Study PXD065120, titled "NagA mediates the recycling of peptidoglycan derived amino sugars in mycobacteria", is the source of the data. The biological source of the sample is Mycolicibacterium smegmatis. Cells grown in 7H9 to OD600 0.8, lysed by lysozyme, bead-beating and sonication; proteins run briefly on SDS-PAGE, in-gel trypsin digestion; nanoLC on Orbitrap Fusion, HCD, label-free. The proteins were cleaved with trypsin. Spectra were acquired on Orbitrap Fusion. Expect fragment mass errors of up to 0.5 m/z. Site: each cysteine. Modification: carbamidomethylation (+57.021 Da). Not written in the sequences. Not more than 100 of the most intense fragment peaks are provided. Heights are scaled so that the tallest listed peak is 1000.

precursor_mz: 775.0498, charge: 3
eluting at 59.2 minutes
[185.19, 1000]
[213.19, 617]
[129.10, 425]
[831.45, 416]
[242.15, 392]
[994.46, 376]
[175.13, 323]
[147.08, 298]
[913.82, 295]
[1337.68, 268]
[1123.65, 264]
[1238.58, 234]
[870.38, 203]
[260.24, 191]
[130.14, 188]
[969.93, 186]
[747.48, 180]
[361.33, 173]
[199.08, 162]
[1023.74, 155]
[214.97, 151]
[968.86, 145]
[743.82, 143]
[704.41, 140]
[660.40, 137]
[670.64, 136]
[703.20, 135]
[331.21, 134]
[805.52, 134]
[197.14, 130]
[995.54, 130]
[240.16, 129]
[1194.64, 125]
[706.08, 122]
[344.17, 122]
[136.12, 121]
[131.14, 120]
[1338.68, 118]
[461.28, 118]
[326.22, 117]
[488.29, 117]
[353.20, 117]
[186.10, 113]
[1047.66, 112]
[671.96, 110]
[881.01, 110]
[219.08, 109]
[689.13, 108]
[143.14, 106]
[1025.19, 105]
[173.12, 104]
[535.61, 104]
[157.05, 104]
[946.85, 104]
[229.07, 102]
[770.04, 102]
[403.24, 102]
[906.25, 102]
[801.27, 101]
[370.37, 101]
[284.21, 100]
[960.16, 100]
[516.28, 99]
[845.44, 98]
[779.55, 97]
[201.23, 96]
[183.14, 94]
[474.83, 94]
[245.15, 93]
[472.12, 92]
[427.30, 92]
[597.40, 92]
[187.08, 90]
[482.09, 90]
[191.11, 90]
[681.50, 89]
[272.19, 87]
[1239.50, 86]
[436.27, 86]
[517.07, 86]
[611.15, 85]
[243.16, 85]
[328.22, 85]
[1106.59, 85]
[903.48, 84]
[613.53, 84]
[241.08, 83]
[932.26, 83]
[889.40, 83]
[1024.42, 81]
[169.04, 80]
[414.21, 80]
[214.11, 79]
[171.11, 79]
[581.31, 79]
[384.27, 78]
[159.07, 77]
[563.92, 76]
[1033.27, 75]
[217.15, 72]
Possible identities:
* GALQQSMDNNAAVFRTEETLK | 99%
Precursor error: +0.1 ppm; Intensity explained: 14%; Source protein: Succinate dehydrogenase flavoprotein subunit (sdhA, I7FYK4); Location: 456-476; Protein's organism: Mycolicibacterium smegmatis; Neutral mass: 2322.128 Da; Residues the ladder does not order: G1-A2, Q4-D8, N9-A11, A12-E18
Labelled peaks: 129.10 [b_2+], 147.08 [y_1+], 242.15 [b_3+], 260.24 [y_2+], 353.20 [b_4-NH3+], 361.33 [y_3+], 597.40 [y_10++], 831.45 [b_8+]